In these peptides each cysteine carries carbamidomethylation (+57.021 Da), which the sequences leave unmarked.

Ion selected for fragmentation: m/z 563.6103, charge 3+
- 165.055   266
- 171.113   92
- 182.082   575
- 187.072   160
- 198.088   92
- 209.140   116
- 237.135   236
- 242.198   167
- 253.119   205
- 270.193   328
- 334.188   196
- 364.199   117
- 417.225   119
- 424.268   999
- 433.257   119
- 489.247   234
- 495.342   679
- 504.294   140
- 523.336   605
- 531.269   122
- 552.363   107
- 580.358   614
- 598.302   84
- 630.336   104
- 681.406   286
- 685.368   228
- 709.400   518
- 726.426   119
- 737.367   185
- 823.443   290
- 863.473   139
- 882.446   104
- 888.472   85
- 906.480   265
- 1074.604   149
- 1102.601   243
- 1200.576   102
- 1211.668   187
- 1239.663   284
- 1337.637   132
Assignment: RIPGVGENT[Phospho]PVHVAY (near certain, 99%)
Theoretical neutral mass: 1687.8083 Da; Intensity explained: 82%; Bonds covered: 11 of 14; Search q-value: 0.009; Protein: WD_REPEATS_REGION domain-containing protein (CELE_F02E9.10, A5Z2V7); Location: 325-339; Order taken from the database: R1-I2, P3-G4, P10-V11
Marked peaks: 171.11 is int. VA; 182.08 is y1; 187.07 is int. GE; 209.14 is int. VH-CO; 237.14 is int. VH; 242.20 is a2; 253.12 is y2; 270.19 is b2; 334.19 is int. PVH; 424.27 is b4; 433.26 is int. PVHV; 489.25 is y4; 495.34 is a5; 504.29 is int. PVHVA; 523.34 is b5; 552.36 is a6; 580.36 is b6; 681.41 is a7; 685.37 is y6; 709.40 is b7; 823.44 is b8; 882.45 is y8-H3PO4; 906.48 is b9-H3PO4; 1102.60 is b11-H3PO4; 1200.58 is b11; 1239.66 is b12-H3PO4; 1337.64 is b12

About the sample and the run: Taxon: Caenorhabditis elegans. Experimental condition: strain: syp-4::ha(ie29); gfp::cosa-1(meIs8); genotype: HA-tagged SYP-4, GFP-tagged COSA-1; material: meiotic nuclei from germline; time: young adult (48 hours after L1); medium: peptone-enriched nematode growth medium with E. coli OP50; treatment: bait: anti-HA antibody (SYP-4::HA); extract: anti-HA immunoprecipitation, in-gel digestion. Protein digestion was performed with chymotrypsin.